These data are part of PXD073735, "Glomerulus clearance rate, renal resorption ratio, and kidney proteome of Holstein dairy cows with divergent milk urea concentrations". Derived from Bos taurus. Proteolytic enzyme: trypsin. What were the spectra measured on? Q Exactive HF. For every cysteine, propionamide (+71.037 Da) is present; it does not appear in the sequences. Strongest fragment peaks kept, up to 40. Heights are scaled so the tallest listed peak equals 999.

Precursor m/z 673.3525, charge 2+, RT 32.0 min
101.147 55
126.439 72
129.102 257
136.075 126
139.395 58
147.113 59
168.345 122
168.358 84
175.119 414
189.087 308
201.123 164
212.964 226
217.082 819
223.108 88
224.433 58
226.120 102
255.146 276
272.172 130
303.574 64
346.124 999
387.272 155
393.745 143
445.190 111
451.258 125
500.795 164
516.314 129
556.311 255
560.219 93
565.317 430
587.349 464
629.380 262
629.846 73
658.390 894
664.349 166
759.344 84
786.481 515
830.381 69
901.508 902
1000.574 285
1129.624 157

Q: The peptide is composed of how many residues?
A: 12 residues in total.

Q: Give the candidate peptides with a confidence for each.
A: SEEVDKAAEVIR
How sure: high
Runners-up: nothing close

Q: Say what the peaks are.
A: 175.119 (y1) | 189.087 (a2) | 217.082 (b2) | 346.124 (b3) | 387.272 (y3) | 393.745 (y7++) | 445.190 (b4) | 451.258 (y8++) | 500.795 (y9++) | 516.314 (y4) | 556.311 (y10-H2O++) | 560.219 (b5) | 565.317 (y10++) | 587.349 (y5) | 658.390 (y6) | 664.349 (precursor-H2O++) | 759.344 (b7) | 786.481 (y7) | 830.381 (b8) | 901.508 (y8) | 1000.574 (y9) | 1129.624 (y10)